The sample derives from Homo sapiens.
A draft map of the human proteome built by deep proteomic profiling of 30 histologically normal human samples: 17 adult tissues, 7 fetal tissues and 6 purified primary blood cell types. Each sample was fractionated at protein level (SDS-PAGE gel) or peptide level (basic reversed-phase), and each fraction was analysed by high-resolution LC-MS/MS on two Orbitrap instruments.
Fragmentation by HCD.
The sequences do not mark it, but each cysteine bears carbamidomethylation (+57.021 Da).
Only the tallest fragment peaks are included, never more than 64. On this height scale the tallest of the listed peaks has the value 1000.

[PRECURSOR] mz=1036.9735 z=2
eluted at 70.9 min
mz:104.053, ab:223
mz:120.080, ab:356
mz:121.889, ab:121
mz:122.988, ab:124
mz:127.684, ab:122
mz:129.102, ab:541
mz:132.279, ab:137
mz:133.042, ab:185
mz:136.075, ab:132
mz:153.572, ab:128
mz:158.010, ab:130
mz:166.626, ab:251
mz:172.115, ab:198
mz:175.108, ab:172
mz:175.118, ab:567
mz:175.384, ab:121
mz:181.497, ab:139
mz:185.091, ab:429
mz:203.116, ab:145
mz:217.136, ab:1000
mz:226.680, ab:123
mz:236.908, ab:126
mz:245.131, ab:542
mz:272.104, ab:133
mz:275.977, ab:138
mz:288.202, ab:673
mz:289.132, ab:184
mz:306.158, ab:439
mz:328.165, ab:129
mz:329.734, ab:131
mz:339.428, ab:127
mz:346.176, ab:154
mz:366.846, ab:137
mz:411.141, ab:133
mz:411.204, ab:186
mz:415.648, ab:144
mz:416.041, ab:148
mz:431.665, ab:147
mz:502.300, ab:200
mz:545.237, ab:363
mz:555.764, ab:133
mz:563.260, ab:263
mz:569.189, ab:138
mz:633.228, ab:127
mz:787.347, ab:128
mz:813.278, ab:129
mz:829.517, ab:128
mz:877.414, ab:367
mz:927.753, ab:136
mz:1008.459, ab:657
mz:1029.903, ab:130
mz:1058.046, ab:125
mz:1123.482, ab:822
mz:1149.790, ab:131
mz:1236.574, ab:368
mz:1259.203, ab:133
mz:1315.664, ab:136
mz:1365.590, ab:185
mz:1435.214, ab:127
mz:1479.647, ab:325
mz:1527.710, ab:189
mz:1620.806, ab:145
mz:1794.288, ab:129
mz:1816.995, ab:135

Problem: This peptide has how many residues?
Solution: 17 residues in total.

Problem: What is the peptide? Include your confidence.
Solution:
* MLTTFNEIDMSNIQEMR (prob. 99%)

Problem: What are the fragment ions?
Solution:
104.053: M immonium
120.080: F immonium
175.118: y1
217.136: a2
245.131: b2
289.132: y2-NH3
306.158: y2
328.165: b3-H2O
346.176: b3
563.260: y4
877.414: y7
1008.459: y8
1123.482: y9
1236.574: y10
1365.590: y11
1479.647: y12